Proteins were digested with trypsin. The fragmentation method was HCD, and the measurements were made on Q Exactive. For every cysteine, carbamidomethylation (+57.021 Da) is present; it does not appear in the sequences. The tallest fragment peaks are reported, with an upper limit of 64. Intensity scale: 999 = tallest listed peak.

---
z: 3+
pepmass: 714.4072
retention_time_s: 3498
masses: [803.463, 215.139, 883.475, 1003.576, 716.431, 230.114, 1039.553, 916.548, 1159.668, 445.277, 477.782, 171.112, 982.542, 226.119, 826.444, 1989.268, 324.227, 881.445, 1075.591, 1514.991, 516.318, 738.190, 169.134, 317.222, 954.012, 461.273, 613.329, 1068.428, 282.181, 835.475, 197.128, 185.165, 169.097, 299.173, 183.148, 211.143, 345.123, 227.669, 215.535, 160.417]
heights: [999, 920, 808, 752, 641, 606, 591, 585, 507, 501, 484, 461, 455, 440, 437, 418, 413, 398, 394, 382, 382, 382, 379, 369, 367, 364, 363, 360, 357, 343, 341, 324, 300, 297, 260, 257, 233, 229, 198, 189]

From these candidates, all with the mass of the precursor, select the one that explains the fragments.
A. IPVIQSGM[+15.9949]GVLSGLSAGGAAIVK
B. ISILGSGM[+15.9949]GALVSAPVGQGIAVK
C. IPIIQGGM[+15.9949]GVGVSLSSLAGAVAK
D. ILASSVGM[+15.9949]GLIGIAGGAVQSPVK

C - IPIIQGGM[+15.9949]GVGVSLSSLAGAVAK. The counts of b and y ions that match are 1 for A, 1 for B, 14 for C and 1 for D.

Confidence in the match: confident
Assigned peaks:
317.22 y3
445.28 y5
516.32 y6
716.43 y8
803.46 y9
916.55 y10
1003.58 y11
1159.67 y13
211.14 b2
324.23 b3
826.44 b8
883.48 b9
982.54 b10
1039.55 b11
183.15 a2
171.11 internal AV
299.17 internal IQG